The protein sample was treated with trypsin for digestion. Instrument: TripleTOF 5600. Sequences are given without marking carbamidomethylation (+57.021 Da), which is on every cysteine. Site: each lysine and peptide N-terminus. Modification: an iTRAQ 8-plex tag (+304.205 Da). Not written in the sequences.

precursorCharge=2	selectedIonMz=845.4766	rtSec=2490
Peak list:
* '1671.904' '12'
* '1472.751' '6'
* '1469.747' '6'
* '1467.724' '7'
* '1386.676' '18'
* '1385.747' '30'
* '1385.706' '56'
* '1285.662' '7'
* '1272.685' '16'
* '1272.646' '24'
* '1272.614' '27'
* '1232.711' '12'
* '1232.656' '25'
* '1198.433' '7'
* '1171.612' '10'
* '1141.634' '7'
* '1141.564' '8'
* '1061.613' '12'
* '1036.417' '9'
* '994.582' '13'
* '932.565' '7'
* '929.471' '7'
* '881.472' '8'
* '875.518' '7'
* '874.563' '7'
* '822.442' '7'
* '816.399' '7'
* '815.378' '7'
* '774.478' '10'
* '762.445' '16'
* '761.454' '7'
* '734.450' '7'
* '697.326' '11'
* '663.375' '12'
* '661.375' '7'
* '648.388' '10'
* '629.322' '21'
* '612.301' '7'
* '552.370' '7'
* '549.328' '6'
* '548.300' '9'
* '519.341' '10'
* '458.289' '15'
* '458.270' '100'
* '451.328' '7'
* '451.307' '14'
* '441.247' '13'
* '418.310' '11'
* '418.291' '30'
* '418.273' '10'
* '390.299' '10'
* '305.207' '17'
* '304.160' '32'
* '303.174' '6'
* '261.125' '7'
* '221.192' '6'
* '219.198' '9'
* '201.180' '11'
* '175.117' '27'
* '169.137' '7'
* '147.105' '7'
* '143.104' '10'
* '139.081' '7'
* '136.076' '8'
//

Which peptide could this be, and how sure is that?
1. LTELLENDPSVR (90%)

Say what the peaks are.
175.117 y1
390.299 a1
418.291 b1
441.247 y4-NH3
458.270 y4
519.341 b2
648.388 b3
816.399 y7
874.563 b5
929.471 y8
1171.612 y10
1232.656 b8
1272.646 y11

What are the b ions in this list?
b1, b2, b3, b5 and b8.